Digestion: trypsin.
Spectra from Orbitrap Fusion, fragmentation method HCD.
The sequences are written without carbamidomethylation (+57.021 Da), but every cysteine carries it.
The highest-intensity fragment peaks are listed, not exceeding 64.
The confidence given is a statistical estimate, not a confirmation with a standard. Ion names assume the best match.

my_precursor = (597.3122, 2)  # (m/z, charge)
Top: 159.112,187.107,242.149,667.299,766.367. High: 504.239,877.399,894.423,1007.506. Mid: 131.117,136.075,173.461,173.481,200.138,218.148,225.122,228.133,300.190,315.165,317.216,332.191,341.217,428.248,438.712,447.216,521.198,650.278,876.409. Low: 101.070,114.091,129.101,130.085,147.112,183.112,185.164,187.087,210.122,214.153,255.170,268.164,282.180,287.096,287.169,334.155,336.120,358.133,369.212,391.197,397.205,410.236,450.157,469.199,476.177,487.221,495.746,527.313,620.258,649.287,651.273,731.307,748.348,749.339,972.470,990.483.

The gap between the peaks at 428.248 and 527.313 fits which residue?
Gap 99.065: valine (V), residue mass 99.068.

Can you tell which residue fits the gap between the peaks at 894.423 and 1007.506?
The residue mass of leucine or isoleucine (L/I) is 113.084, which matches the gap of 113.083.

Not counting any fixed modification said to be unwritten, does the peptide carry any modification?
No, nothing to report.

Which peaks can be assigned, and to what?
147.112 y1 +K, 218.148 y2 +A, 332.191 y3 +N, 447.216 y4 +D, 504.239 y5 +G, 667.299 y6 +Y, 334.155 y6++, 766.367 y7 +V, 894.423 y8 +Q, 1007.506 y9 +L, 187.107 b2 +SV, 300.190 b3 +L, 428.248 b4 +Q, 527.313 b5 +V, 129.101 y1-H2O, 130.085 y1-NH3, 200.138 y2-H2O, 315.165 y3-NH3, 649.287 y6-H2O, 650.278 y6-NH3, 749.339 y7-NH3, 876.409 y8-H2O, 877.399 y8-NH3, 438.712 y8-H2O++, 990.483 y9-NH3, 495.746 y9-NH3++, 282.180 b3-H2O, 410.236 b4-H2O, 159.112 a2, 214.153 internal LQ-CO, 228.133 internal QV, 242.149 internal LQ, 287.096 internal GDN, 336.120 internal YGD, 341.217 internal VLQ, 358.133 internal GDNA, 391.197 internal QVY, 450.157 internal YGDN, 101.070 imm. Q, 136.075 imm. Y

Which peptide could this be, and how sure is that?
SVLQVYGDNAK
Confidence: high, 99%

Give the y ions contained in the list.
y1, y2, y3, y4, y5, y6, y7, y8 and y9.

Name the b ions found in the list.
b2, b3, b4 and b5.